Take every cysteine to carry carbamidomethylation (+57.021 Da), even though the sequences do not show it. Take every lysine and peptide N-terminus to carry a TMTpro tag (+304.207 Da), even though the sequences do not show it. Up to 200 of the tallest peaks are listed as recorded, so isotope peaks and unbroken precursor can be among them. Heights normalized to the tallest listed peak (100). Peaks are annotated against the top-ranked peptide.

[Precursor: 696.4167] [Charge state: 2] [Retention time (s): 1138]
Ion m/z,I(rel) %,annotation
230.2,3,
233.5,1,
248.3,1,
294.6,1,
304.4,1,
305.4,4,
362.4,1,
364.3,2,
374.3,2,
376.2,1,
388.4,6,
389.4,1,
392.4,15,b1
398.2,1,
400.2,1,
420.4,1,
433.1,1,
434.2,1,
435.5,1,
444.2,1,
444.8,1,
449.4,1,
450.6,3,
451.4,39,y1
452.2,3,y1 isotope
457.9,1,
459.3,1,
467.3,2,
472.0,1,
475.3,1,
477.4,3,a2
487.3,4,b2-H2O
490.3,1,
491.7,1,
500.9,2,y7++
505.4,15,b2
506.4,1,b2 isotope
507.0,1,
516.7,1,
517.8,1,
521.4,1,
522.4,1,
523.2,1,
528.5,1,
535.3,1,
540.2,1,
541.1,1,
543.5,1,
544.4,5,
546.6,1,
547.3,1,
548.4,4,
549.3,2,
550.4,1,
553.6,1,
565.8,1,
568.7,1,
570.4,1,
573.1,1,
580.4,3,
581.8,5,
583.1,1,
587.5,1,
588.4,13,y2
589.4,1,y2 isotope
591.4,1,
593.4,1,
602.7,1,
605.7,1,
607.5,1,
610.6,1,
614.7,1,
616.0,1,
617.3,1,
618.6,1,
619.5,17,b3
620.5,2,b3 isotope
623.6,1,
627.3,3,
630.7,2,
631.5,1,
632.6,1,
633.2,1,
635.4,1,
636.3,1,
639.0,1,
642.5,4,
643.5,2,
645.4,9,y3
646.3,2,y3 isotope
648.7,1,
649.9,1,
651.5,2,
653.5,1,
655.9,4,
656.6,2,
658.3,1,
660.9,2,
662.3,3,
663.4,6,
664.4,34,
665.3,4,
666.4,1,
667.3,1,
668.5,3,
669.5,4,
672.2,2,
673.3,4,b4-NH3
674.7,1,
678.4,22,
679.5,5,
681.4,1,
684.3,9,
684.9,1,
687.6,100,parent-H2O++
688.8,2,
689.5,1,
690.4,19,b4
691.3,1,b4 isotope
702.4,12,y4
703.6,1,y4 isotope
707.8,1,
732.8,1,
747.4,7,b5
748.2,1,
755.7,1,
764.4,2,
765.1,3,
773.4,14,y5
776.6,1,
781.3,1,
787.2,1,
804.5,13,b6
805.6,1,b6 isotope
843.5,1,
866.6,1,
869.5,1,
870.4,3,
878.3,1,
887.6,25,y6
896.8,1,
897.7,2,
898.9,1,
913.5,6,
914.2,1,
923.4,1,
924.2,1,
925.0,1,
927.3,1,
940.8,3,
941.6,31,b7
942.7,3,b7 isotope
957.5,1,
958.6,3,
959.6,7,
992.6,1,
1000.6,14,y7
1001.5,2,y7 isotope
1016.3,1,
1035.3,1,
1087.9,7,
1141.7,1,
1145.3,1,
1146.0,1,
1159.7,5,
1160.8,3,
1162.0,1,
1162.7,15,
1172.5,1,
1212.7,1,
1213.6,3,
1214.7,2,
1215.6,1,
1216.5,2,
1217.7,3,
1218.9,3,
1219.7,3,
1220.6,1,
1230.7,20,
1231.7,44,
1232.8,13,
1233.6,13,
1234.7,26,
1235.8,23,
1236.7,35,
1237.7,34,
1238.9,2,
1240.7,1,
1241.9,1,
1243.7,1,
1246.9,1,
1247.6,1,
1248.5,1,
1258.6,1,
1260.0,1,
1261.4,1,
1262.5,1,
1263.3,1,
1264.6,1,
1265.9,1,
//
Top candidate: SINAGGHK
Confidence: confident
Modified residues: only the fixed ones
Molecular formula: C48[13C]14H104N14[15N]4O17
Intensity explained: 42%
Bonds covered: 7 of 7
Protein match: Non-selective voltage-gated ion channel VDAC2 (VDAC2, P45880)
Protein positions: 278-285
Organism: Homo sapiens
Neutral mass: 1390.819 Da

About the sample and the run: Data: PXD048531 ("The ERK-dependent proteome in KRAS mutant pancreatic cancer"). Taxonomy: Homo sapiens. Peptides were generated by digestion with trypsin. Peptides were fragmented with CID and the spectra were recorded on Orbitrap Fusion Lumos. MS2 resolution: low (0.5 m/z tolerance).